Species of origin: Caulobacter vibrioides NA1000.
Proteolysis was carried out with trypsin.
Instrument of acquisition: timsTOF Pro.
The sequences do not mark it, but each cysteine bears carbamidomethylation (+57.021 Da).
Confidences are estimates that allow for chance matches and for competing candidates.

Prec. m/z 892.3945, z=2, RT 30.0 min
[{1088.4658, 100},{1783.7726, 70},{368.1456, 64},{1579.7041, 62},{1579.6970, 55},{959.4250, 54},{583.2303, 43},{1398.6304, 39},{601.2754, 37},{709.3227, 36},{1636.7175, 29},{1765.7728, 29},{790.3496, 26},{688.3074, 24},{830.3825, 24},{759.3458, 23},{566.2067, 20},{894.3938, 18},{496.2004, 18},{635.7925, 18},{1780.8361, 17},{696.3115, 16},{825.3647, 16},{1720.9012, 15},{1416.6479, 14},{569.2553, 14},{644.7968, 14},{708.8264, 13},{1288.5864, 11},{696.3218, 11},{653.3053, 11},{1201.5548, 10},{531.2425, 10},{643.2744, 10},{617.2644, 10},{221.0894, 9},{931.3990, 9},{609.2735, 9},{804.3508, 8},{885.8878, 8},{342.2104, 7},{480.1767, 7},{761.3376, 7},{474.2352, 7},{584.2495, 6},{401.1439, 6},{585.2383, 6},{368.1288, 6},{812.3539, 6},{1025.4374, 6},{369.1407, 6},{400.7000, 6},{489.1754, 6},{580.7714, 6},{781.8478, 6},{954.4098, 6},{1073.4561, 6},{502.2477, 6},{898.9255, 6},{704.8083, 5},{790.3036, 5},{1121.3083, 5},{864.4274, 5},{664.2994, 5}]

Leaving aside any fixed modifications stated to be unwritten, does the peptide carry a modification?
Nope.

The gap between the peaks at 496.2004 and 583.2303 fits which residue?
The match is serine (S): gap 87.0299, residue mass 87.0320.

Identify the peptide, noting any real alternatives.
KAAACDAAAEELSQYGE (confidence 99%)

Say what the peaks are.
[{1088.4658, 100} [b11],{1783.7726, 70} [prec],{368.1456, 64} [y3],{1579.7041, 62} [b15],{1579.6970, 55} [unknown],{959.4250, 54} [b10],{583.2303, 43} [y5],{1398.6304, 39} [b14-H2O],{601.2754, 37} [b12^2],{709.3227, 36} [unknown],{1636.7175, 29} [b16],{1765.7728, 29} [unknown],{790.3496, 26} [b15^2],{688.3074, 24} [b7],{830.3825, 24} [b9],{759.3458, 23} [b8],{566.2067, 20} [y5-NH3],{894.3938, 18} [unknown],{496.2004, 18} [y4],{635.7925, 18} [b13-H2O^2],{1780.8361, 17} [unknown],{696.3115, 16} [unknown],{825.3647, 16} [y7],{1720.9012, 15} [unknown],{1416.6479, 14} [b14],{569.2553, 14} [unknown],{644.7968, 14} [b13^2],{708.8264, 13} [b14^2],{1288.5864, 11} [b13],{696.3218, 11} [y6],{653.3053, 11} [unknown],{1201.5548, 10} [b12],{531.2425, 10} [unknown],{643.2744, 10} [unknown],{617.2644, 10} [b6],{221.0894, 9} [unknown],{931.3990, 9} [unknown],{609.2735, 9} [unknown],{804.3508, 8} [unknown],{885.8878, 8} [unknown],{342.2104, 7} [b4],{480.1767, 7} [unknown],{761.3376, 7} [unknown],{474.2352, 7} [unknown],{584.2495, 6} [unknown],{401.1439, 6} [unknown],{585.2383, 6} [unknown],{368.1288, 6} [unknown],{812.3539, 6} [unknown],{1025.4374, 6} [y9],{369.1407, 6} [unknown],{400.7000, 6} [unknown],{489.1754, 6} [unknown],{580.7714, 6} [unknown],{781.8478, 6} [b15-NH3^2],{954.4098, 6} [y8],{1073.4561, 6} [unknown],{502.2477, 6} [b5],{898.9255, 6} [unknown],{704.8083, 5} [unknown],{790.3036, 5} [unknown],{1121.3083, 5} [unknown],{864.4274, 5} [unknown],{664.2994, 5} [unknown]]

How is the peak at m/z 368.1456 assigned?
It is y3 at m/z 368.1456: the last 3 residues (YGE), charge 1+.